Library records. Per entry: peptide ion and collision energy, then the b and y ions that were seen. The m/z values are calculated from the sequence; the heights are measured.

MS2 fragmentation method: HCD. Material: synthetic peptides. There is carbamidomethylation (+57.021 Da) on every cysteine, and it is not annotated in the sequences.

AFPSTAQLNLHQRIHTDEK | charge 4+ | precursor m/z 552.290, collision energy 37
147.113[999] y1
219.113[437] b2
276.155[480] y2
391.182[165] y3
492.230[328] y4
582.299[239] y9 2+
629.289[350] y5
638.841[234] y10 2+
695.863[264] y11 2+
742.373[287] y6
752.405[392] y12 2+
816.425[318] b8
816.434[318] y13 2+
851.953[335] y14 2+
902.477[218] y15 2+
945.993[329] y16 2+
1163.592[208] y9

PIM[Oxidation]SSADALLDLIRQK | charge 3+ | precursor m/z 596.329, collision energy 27
147.113[33] y1
211.144[290] b2
272.682[5] y4 2+
275.171[22] y2
329.224[86] y5 2+
358.180[190] b3
386.737[47] y6 2+
431.272[100] y3
443.279[127] y7 2+
445.212[28] b4
499.821[32] y8 2+
532.244[18] b5
535.340[81] y9 2+
544.357[130] y4
592.854[26] y10 2+
603.281[18] b6
628.372[46] y11 2+
657.441[113] y5
671.888[78] y12 2+
715.404[419] y13 2+
718.308[87] b7
756.908[274] b14 2+
772.468[302] y6
788.922[999] y14 2+
789.345[184] b8
820.937[13] b15 2+
845.464[168] y15 2+
885.552[140] y7
902.429[108] b9
998.636[24] y8
1015.513[5] b10
1069.673[18] y9
1130.540[33] b11
1184.700[6] y10
1243.624[5] b12
1255.737[6] y11
1429.801[3] y13

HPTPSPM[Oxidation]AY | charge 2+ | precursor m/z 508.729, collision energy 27
182.081[753] y1
235.119[133] b2
253.118[674] y2
309.156[371] b6 2+
336.167[58] b3
382.673[999] b7 2+
400.154[35] y3
418.192[222] b8 2+
497.206[216] y4
520.251[573] b5
617.304[73] b6
681.291[18] y6
764.340[930] b7
835.377[583] b8

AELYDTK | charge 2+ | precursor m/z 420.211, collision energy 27
147.113[240] y1
201.087[618] b2
248.160[343] y2
263.629[18] y4 2+
314.171[20] b3
320.171[27] y5 2+
363.187[373] y3
526.251[424] y4
639.335[999] y5
768.377[153] y6

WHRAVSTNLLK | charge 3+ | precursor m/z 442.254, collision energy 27
147.113[317] y1
240.627[14] b3 2+
260.197[90] y2
276.146[38] b4 2+
324.146[67] b2
325.680[72] b5 2+
338.205[15] y6 2+
369.196[26] b6 2+
419.720[35] b7 2+
476.741[443] b8 2+
487.324[25] y4
501.309[189] y9 2+
533.283[289] b9 2+
551.284[18] b4
569.838[999] y10 2+
588.372[42] y5
589.825[58] b10 2+
650.352[28] b5
675.404[143] y6
838.432[18] b7
845.509[21] y8
952.475[125] b8
1065.559[55] b9

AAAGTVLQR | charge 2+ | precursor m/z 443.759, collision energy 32
143.081[852] b2
175.119[230] y1
214.119[88] b3
258.169[24] y4 2+
271.140[23] b4
303.178[146] y2
308.692[11] y5 2+
372.188[12] b5
416.262[552] y3
471.256[3] b6
515.330[398] y4
616.378[265] y5
673.399[891] y6
744.436[999] y7
815.473[87] y8

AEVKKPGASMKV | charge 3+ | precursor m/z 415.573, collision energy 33
118.086[302] y1
201.087[763] b2
246.181[257] y2
300.155[55] b3
345.186[74] y7 2+
377.222[57] y3
409.234[118] y8 2+
473.281[255] y9 2+
522.815[111] y10 2+
564.316[51] b11 2+
592.312[162] y6
689.365[999] y7
781.457[68] b8
817.460[311] y8
945.555[87] y9

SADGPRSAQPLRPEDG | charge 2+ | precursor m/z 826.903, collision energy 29
159.076[9] b2
274.103[7] b3
320.109[7] y3
417.162[63] y4
573.263[14] y5
584.279[10] b6
618.826[110] b12 2+
661.844[23] y12 2+
690.355[999] y13 2+
731.873[41] b14 2+
742.348[13] b8
747.868[21] y14 2+
783.387[63] y15 2+
783.400[63] y7
789.387[325] b15 2+
870.406[47] b9
911.458[9] y8
982.495[12] y9
1069.527[27] y10
1080.543[19] b11

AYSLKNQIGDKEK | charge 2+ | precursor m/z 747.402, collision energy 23
147.113[96] y1
235.108[257] b2
276.155[230] y2
322.140[304] b3
404.250[570] y3
435.224[89] b4
519.277[90] y4
530.293[146] y9 2+
563.319[128] b5
576.299[393] y5
586.835[265] y10 2+
630.351[999] y11 2+
674.349[953] b12 2+
677.362[135] b6
689.383[164] y6
711.883[220] y12 2+
805.420[203] b7
817.441[154] y7
918.504[210] b8
931.484[801] y8
975.526[77] b9
1059.579[372] y9
1090.553[438] b10
1172.663[132] y10
1218.648[160] b11
1259.695[114] y11

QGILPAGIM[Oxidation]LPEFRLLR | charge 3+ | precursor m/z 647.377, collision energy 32
175.119[40] y1
186.087[93] b2
288.203[4] y2
299.171[306] b3
352.732[24] y5 2+
412.255[32] b4
465.780[7] y7 2+
522.322[16] y8 2+
595.839[21] y9 2+
652.381[18] y10 2+
680.892[85] y11 2+
704.457[10] y5
716.411[88] y12 2+
764.937[999] y13 2+
821.479[189] y14 2+
878.021[52] y15 2+
906.532[32] y16 2+
930.552[13] y7

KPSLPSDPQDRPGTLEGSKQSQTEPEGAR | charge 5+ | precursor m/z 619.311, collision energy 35
157.097[17] b3 2+
175.119[110] y1
226.155[87] b2
265.140[311] y5 2+
303.178[183] y3
426.271[197] b4
432.220[136] y4
529.273[999] y5
611.315[39] b11 2+
658.315[76] y6
659.323[33] y12 2+
687.834[70] y13 2+
707.031[28] b20 3+
715.017[24] y20 3+
725.383[331] b7
736.041[29] b21 3+
738.876[151] b14 2+
752.355[78] y14 2+
757.703[30] y21 3+
759.363[118] y7
790.054[34] y22 3+
795.418[141] b15 2+
828.397[23] y23 3+
859.939[56] b16 2+
888.450[55] b17 2+
931.966[62] b18 2+
974.454[58] y9
996.013[29] b19 2+
1065.521[33] b10
1102.512[22] y10

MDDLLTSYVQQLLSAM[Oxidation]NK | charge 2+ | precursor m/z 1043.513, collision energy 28
247.075[66] b2
261.156[64] y2
362.102[999] b3
408.191[281] y3
475.186[418] b4
479.228[207] y4
566.260[807] y5
588.270[246] b5
679.344[289] y6
689.317[94] b6
776.349[54] b7
792.428[272] y7
920.480[164] y16 2+
920.487[164] y8
1038.481[70] b9
1048.546[322] y9
1147.614[372] y10
1310.677[163] y11
1397.709[270] y12
1498.757[235] y13